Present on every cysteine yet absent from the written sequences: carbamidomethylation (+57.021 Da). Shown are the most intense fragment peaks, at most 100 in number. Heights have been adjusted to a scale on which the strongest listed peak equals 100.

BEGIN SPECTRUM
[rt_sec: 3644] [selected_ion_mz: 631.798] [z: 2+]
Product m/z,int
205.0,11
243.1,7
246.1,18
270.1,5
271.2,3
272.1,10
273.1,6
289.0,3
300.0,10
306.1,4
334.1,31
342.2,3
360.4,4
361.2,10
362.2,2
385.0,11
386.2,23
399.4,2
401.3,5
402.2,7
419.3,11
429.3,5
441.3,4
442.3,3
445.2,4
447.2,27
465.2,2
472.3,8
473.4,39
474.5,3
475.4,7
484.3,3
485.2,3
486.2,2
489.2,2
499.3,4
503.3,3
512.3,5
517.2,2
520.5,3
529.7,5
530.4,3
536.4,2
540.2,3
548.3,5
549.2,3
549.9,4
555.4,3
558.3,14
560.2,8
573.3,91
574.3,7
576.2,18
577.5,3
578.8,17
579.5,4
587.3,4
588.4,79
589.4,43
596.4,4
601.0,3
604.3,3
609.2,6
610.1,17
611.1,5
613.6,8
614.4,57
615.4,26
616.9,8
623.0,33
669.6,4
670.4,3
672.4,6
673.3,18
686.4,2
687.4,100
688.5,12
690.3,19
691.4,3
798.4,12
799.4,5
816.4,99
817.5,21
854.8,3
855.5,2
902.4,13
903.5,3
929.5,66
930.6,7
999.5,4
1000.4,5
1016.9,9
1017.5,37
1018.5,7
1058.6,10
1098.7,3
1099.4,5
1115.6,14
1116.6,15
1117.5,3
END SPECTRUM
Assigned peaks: 246.1 y2 +VK, 361.2 y3 +D, 573.3 y5 +PD, 687.4 y6 +N, 816.4 y7 +E, 929.5 y8 +L, 1058.6 y9 +E, 1115.6 y10 +G, 205.0 b2 +FG, 334.1 b3 +E, 447.2 b4 +L, 576.2 b5 +E, 690.3 b6 +N, 902.4 b8 +PD, 1017.5 b9 +D, 1116.6 b10 +V, 798.4 y7-H2O, 673.3 b6-NH3, 1000.4 b9-NH3, 1099.4 b10-NH3, 306.1 a3, 419.3 a4, 548.3 a5, 558.3 b5-H2O or y10++, 623.0 precursor-H2O++, 362.2 y3 iso1, 574.3 y5 iso1, 688.5 y6 iso1, 691.4 b6 iso1, 817.5 y7 iso1, 903.5 b8 iso1, 930.6 y8 iso1, 1018.5 b9 iso1, 1117.5 b10 iso1
ID: FGELENPDDVK [very high, 99%]
Modified residues: none
Formula: C55H83N13O21
Backbone bonds with an ion: 9 of 10
Protein: Uncharacterized protein YxjG (yxjG, P42318)
Precursor neutral mass: 1261.581 Da
Order not shown by the fragments: P7-D8

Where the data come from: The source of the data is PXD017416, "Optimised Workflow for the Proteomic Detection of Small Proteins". Taxon: Bacillus subtilis subsp. subtilis str. 168. Protease used: trypsin. Dissociation method: CID. The fragment scans are low resolution (about ±0.5 m/z).